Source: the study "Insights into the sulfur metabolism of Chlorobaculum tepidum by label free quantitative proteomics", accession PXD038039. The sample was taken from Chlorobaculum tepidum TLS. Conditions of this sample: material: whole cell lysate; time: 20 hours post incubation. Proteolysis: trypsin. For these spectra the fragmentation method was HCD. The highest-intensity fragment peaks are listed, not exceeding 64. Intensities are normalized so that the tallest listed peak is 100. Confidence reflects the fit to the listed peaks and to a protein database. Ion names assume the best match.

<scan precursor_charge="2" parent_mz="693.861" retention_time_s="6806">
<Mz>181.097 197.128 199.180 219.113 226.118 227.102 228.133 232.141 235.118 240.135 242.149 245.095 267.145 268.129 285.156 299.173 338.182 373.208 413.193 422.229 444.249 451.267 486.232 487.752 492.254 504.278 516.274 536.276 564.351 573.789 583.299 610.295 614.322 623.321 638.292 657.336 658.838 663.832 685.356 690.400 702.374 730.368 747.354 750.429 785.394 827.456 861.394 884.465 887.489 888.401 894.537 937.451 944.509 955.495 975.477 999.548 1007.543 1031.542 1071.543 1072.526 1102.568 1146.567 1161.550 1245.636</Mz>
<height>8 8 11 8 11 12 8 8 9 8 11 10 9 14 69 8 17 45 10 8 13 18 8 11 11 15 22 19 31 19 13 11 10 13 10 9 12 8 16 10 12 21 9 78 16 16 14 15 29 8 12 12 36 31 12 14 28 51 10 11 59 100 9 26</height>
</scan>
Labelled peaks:
373.208	y_3 +PEK
657.336	y_5 +FH
785.394	y_6 +Q
884.465	y_7 +V
955.495	y_8 +A
1102.568	y_9 +F
285.156	b_3 +NGI
492.254	y_4-H2O
267.145	b_3-H2O
268.129	b_3-NH3
486.232	b_5-NH3
299.173	int. AVQ
413.193	int. QFH
Interpretation: NGIFAVQFHPEK, 0.99
Monoisotopic mass: 1385.7092 Da
Bonds covered: 6 of 11
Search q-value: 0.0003
Protein match: Imidazole glycerol phosphate synthase subunit HisH (hisH, Q8KF56)
Residues: 175-186
Precursor neutral mass: 1385.707 Da
Order taken from the database: N1-I3, F8-H9, P10-K12